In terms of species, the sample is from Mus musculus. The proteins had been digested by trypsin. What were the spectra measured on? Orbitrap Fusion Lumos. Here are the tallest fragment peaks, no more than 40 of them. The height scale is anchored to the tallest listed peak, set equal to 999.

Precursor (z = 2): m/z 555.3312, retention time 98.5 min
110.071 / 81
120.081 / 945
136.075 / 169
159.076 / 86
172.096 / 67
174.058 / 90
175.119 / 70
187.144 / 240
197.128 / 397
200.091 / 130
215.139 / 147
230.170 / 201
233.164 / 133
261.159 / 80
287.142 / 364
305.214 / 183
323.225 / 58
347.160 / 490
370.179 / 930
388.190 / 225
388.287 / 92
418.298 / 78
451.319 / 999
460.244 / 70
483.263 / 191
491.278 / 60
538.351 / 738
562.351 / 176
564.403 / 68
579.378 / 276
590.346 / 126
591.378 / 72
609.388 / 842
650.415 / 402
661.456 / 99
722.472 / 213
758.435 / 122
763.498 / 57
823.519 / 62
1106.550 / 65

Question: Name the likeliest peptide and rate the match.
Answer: [+42.0106]-MLTLASK[+304.2071] - 0.99

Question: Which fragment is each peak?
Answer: 159.076 = int(AS); 174.058 = b1; 187.144 = int(LT-CO); 197.128 = int(LT-H2O); 215.139 = int(LT); 287.142 = b2; 305.214 = whole tag; 370.179 = b3-H2O; 388.190 = b3; 451.319 = y1; 483.263 = b4-H2O; 538.351 = y2; 591.378 = y3-H2O; 609.388 = y3; 722.472 = y4; 823.519 = y5

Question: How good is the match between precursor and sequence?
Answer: Compared with the calculated m/z (555.3316), the error amounts to -0.7 ppm.

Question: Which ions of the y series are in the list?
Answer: y1, y2, y3, y4 and y5.